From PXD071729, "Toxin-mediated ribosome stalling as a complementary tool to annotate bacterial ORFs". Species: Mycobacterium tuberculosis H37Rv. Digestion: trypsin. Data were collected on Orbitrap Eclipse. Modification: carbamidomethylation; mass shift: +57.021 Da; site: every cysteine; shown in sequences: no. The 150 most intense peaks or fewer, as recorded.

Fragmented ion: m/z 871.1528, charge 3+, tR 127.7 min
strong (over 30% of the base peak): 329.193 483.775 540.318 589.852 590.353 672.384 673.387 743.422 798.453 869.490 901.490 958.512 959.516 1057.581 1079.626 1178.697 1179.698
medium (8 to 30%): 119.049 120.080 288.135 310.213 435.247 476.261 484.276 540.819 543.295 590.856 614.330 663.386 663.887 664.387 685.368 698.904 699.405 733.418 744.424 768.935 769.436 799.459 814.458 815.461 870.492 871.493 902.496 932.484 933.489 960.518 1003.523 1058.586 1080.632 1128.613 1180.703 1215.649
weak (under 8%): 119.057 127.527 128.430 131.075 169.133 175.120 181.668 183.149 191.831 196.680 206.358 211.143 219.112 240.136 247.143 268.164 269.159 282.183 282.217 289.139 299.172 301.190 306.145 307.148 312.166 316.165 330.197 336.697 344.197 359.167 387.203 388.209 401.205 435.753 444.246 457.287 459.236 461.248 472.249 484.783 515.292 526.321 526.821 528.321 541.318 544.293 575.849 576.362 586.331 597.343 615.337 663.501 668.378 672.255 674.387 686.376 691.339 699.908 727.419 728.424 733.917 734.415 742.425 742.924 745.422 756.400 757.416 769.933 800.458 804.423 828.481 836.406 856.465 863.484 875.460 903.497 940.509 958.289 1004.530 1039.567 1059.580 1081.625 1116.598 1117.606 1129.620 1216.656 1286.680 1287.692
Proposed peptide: APAFGVAAIAPLVFASAVGSAAPVFPGR (98%)
Mods: none
Theoretical neutral mass: 2610.4322 Da
Intensity explained: 64%
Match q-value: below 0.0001
Protein match: Possible membrane protein (Rv1230c, O86313)
Location: 26-53
Interpreted peaks: y10 = 958.512, y6 = 672.384, y7 = 743.422, y10 M+1 = 959.516, b10 = 869.490, b13 = 1178.697, y11 = 1057.581, y3 = 329.193, b9 = 798.453, b12 = 1079.626, b13 M+1 = 1179.698, y9 = 901.490, y6 M+1 = 673.387, immonium F = 120.080, y8 = 814.458, y11 M+1 = 1058.586, b10 M+1 = 870.492, internal-FAS-H2O = 288.135, b12 M+1 = 1080.632, y7 M+1 = 744.424, y13 = 1215.649, y9 M+1 = 902.496, y4 = 476.261, b9 M+1 = 799.459, b7 = 614.330, b8 = 685.368, b6 = 543.295, y10 M+2 = 960.518, y12 = 1128.613, b10 M+2 = 871.493, y8 M+1 = 815.461, b13 M+2 = 1180.703, internal-PLV = 310.213, b8 M+1 = 686.376, y3-NH3 = 312.166, y13 M+1 = 1216.656, internal-PL = 211.143, b4 = 387.203, y11 M+2 = 1059.580, internal-PLVFA = 528.321, y12 M+1 = 1129.620, y3 M+1 = 330.197, y9 M+2 = 903.497, y6 M+2 = 674.387, y14 = 1286.680, y10-H2O = 940.509, y7 M+2 = 745.422, internal-FAS = 306.145, internal-PL-CO = 183.149, y11-H2O = 1039.567, b7 M+1 = 615.337, internal-FAS-H2O M+1 = 289.139, internal-VF = 247.143, y4-NH3 = 459.236, y14 M+1 = 1287.692, y6^2 = 336.697, y1 = 175.120, internal-PAF = 316.165, b9 M+2 = 800.458, b3 = 240.136, a7 = 586.331, internal-IAP = 282.183, internal-AF = 219.112, b4 M+1 = 388.209, internal-APV = 268.164, internal-GVAA = 299.172, internal-PVF = 344.197